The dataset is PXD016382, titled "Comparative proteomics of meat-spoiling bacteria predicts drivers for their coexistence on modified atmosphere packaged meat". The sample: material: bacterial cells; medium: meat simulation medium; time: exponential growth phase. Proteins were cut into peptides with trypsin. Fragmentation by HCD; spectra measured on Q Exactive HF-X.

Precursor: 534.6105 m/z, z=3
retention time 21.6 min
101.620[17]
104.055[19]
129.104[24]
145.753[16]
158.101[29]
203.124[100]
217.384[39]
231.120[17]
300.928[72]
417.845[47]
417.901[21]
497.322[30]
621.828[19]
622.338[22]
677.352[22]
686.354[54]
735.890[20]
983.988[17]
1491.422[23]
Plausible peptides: {"MVETTEDGNKPPKR": "very likely"}
Molecular formula: C66H112N20O24S
Monoisotopic mass: 1600.7879 Da
Precursor mass error: +13.6 ppm
Matched intensity: 46%
Cleavages seen: 4 of 13
Protein match: Amino acid permease (KII88_03640, A0AB35FYB8)
Residues: 1-14
Species: Leuconostoc gelidum
Neutral mass: 1600.810 Da
Peak assignments: 497.322 -> y4, 621.828 -> y11++, 686.354 -> y12++, 735.890 -> y13++, 231.120 -> b2, 677.352 -> y12-H2O++, 203.124 -> a2, 104.055 -> imm(M)